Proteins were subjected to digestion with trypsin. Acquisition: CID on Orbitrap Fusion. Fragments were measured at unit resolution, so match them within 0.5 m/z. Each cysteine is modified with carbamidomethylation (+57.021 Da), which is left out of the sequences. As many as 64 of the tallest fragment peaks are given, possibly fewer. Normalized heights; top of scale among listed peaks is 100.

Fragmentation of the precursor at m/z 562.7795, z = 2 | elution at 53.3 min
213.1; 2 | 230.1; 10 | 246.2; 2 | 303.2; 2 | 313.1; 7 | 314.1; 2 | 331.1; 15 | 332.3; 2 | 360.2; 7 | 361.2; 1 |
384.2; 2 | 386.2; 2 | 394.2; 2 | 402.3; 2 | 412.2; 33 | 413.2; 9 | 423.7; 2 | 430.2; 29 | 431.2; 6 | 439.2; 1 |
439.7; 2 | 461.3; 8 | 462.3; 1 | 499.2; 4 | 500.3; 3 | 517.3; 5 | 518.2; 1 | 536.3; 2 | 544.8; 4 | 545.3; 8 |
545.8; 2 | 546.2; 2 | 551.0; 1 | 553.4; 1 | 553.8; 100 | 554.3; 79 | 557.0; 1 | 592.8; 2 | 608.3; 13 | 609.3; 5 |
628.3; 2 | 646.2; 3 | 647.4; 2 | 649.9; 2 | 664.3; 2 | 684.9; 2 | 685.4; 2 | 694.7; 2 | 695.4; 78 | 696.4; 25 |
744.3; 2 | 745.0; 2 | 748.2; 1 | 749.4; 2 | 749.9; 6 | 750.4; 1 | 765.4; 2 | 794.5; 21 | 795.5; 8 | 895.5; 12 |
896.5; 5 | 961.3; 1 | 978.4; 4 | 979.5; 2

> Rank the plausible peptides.
DNTVSFTNVK, 99%

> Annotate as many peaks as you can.
- y2, 246.2
- y3, 360.2
- y4, 461.3
- y5, 608.3
- y6, 695.4
- y7, 794.5
- y8, 895.5
- b2, 230.1
- b3, 331.1
- b4, 430.2
- b5, 517.3
- b6, 664.3
- b7, 765.4
- b9, 978.4
- b2-NH3, 213.1
- b3-H2O, 313.1
- b4-H2O, 412.2
- b5-H2O, 499.2
- b6-H2O, 646.2
- precursor-H2O++, 553.8
- y3 isotope, 361.2
- b4 isotope, 431.2
- y4 isotope, 462.3
- b5 isotope, 518.2
- y5 isotope, 609.3
- y6 isotope, 696.4
- y7 isotope, 795.5
- y8 isotope, 896.5
- b9 isotope, 979.5

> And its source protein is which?
EF-hand domain-containing protein (AB1Y20_020672, A0AB34JY38), residues 155 to 164.

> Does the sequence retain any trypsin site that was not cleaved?
No site was missed.